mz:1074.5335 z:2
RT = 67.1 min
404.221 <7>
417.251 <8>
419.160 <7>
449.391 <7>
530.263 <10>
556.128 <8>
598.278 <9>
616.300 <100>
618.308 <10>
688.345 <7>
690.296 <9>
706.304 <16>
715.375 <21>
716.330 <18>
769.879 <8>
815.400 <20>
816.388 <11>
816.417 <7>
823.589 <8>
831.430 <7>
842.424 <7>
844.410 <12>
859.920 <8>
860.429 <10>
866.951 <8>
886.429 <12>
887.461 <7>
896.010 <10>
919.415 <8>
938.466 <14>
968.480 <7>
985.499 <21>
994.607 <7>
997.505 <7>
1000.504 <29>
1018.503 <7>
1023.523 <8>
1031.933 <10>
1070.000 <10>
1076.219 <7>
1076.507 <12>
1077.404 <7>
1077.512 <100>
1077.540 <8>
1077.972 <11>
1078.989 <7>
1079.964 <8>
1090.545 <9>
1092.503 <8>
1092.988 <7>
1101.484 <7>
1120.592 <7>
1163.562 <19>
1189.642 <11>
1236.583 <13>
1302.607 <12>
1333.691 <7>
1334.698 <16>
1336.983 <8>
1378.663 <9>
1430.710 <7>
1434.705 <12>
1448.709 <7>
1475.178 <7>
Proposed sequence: [Carbamidomethyl]-LLDMADVAVYGVEVPGTEGR (confidence 35%) or none of these (confidence 65%)
Ion assignments: b4 = 530.263 | y6 = 616.300 | y7 = 715.375 | b6 = 716.330 | b7 = 815.400 | y8 = 844.410 | b8 = 886.429 | b9 = 985.499 | y10 = 1000.504 | y11 = 1163.562 | y13 = 1333.691

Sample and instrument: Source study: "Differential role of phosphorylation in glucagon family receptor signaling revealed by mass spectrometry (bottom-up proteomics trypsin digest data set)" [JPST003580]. The sample was obtained from Homo sapiens. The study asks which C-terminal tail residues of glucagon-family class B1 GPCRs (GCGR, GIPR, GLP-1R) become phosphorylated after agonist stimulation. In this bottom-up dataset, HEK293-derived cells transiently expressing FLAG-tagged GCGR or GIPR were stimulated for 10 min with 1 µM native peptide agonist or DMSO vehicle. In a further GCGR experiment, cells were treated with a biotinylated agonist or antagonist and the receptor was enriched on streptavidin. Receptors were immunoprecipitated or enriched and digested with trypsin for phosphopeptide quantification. Experimental condition: strain: FreeStyle 293-F; material: cells; treatment: biotinylated GCGR agonist; dose: 1 µM; time: 10 min. Protein digestion was performed with trypsin.